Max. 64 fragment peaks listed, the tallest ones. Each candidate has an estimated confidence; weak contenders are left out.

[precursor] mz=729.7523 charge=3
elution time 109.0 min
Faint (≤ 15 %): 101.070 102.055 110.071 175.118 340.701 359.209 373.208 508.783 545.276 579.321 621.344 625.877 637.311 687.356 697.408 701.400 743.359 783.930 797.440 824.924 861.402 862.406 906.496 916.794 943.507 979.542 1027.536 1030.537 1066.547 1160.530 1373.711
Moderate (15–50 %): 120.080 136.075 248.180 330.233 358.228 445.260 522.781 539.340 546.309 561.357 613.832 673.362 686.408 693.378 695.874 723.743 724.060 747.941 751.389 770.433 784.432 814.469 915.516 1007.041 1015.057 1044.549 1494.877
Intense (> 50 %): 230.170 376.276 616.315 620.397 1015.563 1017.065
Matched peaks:
  376.276 y1 +K[+229.1629]
  620.397 y3 +PF
  561.357 y6²⁺ +SGK[+229.1629]
  625.877 y7²⁺ +E
  1494.877 y9 +PF
  747.941 y9²⁺
  915.516 y12²⁺ +STF
  358.228 b1 +[+229.1629]-Q
  445.260 b2 +S
  546.309 b3 +T
  693.378 b4 +F
  1066.547 b7 +PFE
  784.432 b10²⁺ +SGK[+229.1629]
  906.496 b12²⁺ +PF
  330.233 a1
  723.743 prec-H2O³⁺
  101.070 immonium Q
  102.055 immonium E
  120.080 immonium F
  230.170 intact tag
Rank 1: [+229.1629]-QSTFPFESGK[+229.1629]PFK[+229.1629] - very strong
PTMs: a TMT 6/10/11-plex tag on the N-terminus, a TMT 6/10/11-plex tag on K10 and a TMT 6/10/11-plex tag on K13
Chemical formula: C95[13C]12H162N19[15N]3O26
Calculated monoisotopic mass: 2186.2344 Da
Error: +0.3 ppm
Intensity explained: 40%
Bonds covered: 8 of 12
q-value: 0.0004
From protein: Galectin (LGALS3, A0ABI7Z349)
Residues: 227-239
Species: Felis catus
Measured neutral mass: 2186.235 Da
Residues whose order the peaks leave open: P5-F6, S8-K10, P11-F12
Further peaks fit a co-eluting peptide: [+229.1629]-TREELGELSEQFYK[+229.1629] (3+), giving y2 539.340, y3 686.408, y4 814.469, y5 943.507, y6 1030.537, b7 1044.549, b10 1373.711

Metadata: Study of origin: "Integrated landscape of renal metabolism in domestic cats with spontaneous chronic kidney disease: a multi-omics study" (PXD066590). Source species: Felis catus. Proteolytic enzyme: trypsin. Analysis was carried out on Orbitrap Fusion Lumos.